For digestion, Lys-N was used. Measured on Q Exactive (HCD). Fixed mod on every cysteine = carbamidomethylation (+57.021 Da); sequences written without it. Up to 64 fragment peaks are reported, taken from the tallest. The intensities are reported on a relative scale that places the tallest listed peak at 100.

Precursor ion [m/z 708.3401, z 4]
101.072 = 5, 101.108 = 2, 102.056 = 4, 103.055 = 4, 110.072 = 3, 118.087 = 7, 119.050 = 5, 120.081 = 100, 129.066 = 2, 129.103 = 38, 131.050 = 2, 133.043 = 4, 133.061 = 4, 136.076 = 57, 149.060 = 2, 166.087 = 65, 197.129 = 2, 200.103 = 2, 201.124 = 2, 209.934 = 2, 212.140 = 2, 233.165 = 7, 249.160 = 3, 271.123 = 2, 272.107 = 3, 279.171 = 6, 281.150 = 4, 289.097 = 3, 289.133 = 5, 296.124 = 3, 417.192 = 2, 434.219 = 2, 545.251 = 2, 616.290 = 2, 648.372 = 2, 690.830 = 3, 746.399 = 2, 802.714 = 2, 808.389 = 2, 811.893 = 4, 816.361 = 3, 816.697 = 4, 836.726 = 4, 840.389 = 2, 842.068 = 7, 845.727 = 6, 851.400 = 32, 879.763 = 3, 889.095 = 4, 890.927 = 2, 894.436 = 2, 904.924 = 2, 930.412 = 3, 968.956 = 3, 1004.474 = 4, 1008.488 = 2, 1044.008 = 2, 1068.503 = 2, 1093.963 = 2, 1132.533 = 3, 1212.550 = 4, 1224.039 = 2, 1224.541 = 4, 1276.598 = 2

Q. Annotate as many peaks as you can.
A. 166.09: y1, 279.17: y2, 894.44: y15++, 1008.49: y17++, 1044.01: y18++, 289.13: b2, 417.19: b3, 545.25: b4, 616.29: b5, 930.41: b8, 808.39: b21+++, 1276.60: b22++, 851.40: b22+++, 889.10: b23+++, 271.12: b2-H2O, 272.11: b2-NH3, 101.11: a1, 200.10: internal-QA, 289.10: internal-CQ, 101.07: Q immonium, 102.06: E immonium, 120.08: F immonium, 133.04: C(cam) immonium, 136.08: Y immonium

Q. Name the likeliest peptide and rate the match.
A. KCQQAQADLESVQRESRGYSTEIF (99%)